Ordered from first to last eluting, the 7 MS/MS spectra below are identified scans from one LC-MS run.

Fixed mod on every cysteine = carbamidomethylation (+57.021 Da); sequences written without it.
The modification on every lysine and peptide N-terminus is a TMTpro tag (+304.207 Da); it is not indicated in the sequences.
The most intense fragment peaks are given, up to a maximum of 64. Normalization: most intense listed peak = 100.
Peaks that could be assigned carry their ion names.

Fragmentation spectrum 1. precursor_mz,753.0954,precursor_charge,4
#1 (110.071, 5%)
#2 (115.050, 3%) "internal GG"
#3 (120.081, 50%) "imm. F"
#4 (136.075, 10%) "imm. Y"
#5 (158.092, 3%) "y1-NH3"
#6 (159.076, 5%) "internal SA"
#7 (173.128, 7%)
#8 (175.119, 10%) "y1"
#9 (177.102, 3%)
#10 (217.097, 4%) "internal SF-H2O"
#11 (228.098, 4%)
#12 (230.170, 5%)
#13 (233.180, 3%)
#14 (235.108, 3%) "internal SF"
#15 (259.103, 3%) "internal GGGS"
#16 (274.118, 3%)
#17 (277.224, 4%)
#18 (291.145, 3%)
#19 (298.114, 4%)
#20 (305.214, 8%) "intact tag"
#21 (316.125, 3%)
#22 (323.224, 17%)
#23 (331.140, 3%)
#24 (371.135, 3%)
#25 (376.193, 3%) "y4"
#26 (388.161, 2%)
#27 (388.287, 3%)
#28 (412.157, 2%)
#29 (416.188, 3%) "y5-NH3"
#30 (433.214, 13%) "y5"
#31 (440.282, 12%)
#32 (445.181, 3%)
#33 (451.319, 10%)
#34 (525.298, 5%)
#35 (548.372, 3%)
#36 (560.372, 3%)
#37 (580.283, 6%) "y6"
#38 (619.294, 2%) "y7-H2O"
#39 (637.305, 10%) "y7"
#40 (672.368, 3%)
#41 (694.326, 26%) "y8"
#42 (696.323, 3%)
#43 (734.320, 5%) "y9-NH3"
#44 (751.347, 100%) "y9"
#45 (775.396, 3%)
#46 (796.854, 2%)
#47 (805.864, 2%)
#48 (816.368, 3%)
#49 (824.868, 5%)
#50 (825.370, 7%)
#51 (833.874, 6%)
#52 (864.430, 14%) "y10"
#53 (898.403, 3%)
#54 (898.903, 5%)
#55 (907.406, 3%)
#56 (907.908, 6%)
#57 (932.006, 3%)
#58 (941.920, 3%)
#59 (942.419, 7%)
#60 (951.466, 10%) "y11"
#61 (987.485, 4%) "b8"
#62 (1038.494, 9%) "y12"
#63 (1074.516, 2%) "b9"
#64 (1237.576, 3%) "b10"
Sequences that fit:
1. GGGGSFGYSYGGGSGGGFSASSLGGGFGGGSR | 0.90
From protein: Keratin, type I cytoskeletal 9 (KRT9, P35527) | Order not fixed by the main ion series: G1-Y8, G11-A20, G29-S31

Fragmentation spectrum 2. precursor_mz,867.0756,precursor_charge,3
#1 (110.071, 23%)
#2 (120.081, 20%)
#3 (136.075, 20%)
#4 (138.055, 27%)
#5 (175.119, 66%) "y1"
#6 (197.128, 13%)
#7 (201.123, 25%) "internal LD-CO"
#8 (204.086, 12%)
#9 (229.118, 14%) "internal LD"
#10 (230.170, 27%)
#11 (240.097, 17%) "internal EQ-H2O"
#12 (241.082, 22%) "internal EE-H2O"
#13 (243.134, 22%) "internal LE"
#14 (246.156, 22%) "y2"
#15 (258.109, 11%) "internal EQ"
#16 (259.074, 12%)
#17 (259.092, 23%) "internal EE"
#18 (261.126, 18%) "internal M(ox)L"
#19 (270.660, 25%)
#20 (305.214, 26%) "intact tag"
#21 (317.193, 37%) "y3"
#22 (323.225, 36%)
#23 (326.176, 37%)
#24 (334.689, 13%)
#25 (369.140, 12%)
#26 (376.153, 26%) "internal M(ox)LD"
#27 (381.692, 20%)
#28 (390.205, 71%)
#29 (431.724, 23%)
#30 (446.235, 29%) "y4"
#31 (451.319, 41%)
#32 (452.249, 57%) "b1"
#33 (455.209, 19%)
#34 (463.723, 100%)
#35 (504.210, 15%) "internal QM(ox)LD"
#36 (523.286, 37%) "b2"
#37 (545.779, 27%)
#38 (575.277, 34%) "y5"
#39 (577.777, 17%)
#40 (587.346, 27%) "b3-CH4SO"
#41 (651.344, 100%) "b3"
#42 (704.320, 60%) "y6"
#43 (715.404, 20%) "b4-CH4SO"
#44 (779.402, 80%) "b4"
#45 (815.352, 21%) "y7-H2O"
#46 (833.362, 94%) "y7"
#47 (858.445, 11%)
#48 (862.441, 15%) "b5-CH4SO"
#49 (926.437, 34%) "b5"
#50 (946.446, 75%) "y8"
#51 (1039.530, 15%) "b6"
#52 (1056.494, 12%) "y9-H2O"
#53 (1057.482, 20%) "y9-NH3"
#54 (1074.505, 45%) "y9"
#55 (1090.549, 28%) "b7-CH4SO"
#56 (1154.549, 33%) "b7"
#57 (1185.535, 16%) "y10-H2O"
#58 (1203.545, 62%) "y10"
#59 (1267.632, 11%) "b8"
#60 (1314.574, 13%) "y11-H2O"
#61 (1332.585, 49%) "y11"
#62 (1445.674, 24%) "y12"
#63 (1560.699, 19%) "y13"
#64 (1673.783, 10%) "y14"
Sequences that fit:
1. M(ox)AQQM(ox)LDLEEQLEEEEAAR | 0.99
From protein: Myosin-11 (MYH11, P35749) | Order not fixed by the main ion series: none

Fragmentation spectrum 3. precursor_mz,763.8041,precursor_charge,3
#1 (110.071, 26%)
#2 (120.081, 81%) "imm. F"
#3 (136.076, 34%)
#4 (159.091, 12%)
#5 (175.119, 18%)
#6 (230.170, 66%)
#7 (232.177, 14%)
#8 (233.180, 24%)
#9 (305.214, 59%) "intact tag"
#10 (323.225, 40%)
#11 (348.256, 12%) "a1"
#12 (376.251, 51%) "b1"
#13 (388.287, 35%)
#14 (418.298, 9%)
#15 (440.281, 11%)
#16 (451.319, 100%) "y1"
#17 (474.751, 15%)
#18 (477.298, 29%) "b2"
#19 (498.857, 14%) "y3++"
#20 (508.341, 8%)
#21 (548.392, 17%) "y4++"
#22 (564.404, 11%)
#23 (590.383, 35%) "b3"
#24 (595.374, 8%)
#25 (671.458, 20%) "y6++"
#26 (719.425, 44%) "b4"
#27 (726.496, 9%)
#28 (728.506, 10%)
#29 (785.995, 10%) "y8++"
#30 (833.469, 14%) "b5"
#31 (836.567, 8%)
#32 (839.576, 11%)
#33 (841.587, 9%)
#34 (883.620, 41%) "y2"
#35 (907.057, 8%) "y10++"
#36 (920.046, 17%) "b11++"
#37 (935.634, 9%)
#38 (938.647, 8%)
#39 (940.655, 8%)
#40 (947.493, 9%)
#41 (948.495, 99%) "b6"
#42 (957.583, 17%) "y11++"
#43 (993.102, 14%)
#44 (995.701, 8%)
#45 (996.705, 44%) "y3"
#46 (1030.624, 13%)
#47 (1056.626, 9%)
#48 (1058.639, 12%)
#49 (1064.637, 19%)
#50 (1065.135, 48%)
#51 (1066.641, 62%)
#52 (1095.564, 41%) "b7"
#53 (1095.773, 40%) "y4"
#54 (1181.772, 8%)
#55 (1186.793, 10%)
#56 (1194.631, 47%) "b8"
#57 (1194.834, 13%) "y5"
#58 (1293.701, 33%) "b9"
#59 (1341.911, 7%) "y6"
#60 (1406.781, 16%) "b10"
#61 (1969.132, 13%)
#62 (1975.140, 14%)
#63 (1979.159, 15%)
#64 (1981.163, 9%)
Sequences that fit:
1. ATLENDFVVLKK | 0.99
From protein: Keratin, type II cytoskeletal 78 (KRT78, Q8N1N4) | Order not fixed by the main ion series: none

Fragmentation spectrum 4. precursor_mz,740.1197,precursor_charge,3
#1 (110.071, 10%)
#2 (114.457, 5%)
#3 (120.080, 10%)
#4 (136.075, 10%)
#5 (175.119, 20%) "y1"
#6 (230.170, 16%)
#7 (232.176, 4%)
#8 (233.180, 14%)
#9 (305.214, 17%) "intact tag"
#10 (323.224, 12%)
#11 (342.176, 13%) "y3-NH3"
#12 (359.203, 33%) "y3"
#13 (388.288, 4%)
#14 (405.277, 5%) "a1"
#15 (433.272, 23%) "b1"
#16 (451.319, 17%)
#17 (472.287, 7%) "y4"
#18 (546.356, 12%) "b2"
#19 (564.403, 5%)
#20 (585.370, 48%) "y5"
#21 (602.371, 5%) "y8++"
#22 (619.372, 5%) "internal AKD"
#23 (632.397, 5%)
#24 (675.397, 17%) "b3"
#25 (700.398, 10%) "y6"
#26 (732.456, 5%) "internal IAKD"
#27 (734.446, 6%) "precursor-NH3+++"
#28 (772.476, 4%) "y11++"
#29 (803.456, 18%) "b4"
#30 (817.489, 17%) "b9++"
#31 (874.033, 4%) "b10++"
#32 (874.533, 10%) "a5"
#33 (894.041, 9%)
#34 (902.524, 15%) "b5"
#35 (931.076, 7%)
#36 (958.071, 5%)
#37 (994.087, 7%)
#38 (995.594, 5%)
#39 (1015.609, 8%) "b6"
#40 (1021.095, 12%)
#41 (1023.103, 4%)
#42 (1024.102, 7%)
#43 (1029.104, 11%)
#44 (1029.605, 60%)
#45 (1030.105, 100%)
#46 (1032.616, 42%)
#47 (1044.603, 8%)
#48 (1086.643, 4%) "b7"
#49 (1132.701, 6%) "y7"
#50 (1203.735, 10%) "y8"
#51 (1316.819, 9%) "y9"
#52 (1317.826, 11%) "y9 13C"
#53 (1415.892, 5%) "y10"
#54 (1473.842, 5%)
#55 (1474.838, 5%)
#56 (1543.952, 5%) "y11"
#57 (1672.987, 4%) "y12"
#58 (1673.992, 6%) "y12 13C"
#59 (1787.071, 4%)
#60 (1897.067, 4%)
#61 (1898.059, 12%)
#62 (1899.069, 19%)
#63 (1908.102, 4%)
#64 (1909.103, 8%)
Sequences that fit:
1. QLEQVIAKDLLPSR | 0.99
From protein: Fibrinogen alpha chain (FGA, P02671) | Order not fixed by the main ion series: P12-S13

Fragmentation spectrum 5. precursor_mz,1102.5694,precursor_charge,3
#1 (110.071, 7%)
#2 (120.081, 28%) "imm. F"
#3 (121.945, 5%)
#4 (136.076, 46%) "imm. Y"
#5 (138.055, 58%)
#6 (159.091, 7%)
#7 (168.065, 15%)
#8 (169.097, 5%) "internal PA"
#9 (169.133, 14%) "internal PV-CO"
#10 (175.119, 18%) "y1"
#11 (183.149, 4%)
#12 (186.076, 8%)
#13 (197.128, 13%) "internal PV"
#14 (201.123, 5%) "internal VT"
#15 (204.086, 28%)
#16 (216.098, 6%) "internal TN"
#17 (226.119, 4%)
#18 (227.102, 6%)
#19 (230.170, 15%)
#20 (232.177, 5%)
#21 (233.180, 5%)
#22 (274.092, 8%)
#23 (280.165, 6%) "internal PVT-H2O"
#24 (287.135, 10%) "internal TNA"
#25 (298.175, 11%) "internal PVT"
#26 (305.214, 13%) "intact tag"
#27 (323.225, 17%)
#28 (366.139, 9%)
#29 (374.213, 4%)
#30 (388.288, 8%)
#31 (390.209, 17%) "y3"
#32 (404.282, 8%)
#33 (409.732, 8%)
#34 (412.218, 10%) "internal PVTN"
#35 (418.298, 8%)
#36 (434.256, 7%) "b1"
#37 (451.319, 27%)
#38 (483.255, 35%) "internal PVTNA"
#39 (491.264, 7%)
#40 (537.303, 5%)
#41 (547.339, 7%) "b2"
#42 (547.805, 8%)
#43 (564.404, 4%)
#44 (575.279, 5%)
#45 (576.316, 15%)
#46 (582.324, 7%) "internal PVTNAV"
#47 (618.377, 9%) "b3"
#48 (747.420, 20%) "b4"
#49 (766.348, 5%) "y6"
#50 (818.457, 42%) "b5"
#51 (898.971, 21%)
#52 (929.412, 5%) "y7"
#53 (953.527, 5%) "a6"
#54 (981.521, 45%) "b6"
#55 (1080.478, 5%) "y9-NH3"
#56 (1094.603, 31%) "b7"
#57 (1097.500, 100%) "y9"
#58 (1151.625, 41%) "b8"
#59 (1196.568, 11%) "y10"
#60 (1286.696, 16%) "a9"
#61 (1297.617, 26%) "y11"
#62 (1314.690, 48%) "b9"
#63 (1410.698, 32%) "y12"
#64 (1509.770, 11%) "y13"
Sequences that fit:
1. EIAEAYLGYPVTNAVITVPAYFNDSQR | 0.99
From protein: Heat shock 70 kDa protein 1A (HSPA1A, P0DMV8) | Order not fixed by the main ion series: P10-A14, P19-A20, F22-D24, S25-Q26

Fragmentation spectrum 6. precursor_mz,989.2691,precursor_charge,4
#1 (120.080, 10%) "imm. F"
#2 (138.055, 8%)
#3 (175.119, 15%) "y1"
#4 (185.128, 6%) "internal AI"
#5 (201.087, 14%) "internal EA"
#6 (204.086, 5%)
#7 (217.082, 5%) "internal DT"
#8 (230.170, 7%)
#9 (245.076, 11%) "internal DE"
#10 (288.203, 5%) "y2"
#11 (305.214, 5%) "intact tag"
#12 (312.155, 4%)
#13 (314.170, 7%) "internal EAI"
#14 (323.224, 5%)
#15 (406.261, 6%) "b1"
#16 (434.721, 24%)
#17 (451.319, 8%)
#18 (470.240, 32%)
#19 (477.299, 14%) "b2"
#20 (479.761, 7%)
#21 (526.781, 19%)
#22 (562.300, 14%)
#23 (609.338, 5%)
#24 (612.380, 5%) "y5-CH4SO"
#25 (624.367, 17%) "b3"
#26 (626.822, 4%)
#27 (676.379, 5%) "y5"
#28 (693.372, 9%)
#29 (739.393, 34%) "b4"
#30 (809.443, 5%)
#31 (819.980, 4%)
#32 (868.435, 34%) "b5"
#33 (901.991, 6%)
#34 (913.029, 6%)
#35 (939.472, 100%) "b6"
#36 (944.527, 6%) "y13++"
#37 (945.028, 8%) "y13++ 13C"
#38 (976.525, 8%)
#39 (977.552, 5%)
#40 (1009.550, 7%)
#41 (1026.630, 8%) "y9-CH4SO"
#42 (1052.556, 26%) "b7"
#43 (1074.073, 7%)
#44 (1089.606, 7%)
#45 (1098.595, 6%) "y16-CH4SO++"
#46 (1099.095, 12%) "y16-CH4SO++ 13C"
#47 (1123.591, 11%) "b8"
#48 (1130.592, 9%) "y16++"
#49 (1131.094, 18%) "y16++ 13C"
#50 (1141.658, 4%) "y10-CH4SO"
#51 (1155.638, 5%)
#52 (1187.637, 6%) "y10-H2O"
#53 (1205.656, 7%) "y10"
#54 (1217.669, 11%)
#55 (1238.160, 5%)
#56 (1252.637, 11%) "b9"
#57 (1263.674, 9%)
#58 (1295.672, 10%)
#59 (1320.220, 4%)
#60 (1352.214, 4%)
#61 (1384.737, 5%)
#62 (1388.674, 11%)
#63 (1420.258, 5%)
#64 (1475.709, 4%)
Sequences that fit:
1. TAFDEAIAELDTLNEESYKDSTLIM(ox)QLLR | 0.99
From protein: 14-3-3 protein beta/alpha (YWHAB, P31946) | Order not fixed by the main ion series: L10-L13, N14-E16, S17-K19, D20-I24, M25-L27

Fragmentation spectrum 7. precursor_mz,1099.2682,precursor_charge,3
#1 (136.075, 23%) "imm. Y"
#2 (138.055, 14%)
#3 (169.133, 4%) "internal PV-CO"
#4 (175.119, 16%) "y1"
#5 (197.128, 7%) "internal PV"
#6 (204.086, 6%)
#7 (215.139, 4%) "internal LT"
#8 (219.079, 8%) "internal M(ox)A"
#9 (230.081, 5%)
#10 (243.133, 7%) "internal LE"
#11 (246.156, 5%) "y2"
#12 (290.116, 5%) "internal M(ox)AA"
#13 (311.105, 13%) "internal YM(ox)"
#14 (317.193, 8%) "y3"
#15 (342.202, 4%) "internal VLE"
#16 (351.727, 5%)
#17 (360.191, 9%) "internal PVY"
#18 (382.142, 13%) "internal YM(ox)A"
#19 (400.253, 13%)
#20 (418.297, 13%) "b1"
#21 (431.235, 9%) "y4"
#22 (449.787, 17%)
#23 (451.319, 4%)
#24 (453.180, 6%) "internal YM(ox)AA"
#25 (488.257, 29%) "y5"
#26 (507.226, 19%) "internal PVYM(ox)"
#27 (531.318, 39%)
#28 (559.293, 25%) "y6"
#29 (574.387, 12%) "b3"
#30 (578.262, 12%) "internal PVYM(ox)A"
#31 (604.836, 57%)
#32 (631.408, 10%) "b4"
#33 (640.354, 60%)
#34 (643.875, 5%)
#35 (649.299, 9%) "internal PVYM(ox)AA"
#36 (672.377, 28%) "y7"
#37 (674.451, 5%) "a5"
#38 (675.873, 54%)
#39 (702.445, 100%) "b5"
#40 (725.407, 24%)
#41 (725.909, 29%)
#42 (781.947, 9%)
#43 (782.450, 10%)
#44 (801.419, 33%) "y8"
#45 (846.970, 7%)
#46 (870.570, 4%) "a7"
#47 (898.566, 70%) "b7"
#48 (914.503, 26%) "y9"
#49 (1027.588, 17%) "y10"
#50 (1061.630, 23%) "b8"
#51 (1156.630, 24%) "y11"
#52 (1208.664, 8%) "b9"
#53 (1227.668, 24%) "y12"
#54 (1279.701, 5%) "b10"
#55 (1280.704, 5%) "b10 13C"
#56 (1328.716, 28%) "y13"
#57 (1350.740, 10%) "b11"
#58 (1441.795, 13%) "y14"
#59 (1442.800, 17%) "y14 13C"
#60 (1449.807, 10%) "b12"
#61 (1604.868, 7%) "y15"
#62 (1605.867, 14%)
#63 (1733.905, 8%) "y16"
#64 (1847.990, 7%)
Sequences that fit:
1. IGVGAPVYM(ox)AAVLEYLTAEILELAGNAAR | 0.99
From protein: Core histone macro-H2A.1 (MACROH2A1, O75367) | Order not fixed by the main ion series: G2-V3, P6-V7

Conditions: Biological source: Homo sapiens. Digestion was done with trypsin. The fragmentation method was HCD, and the measurements were made on Orbitrap Exploris 480.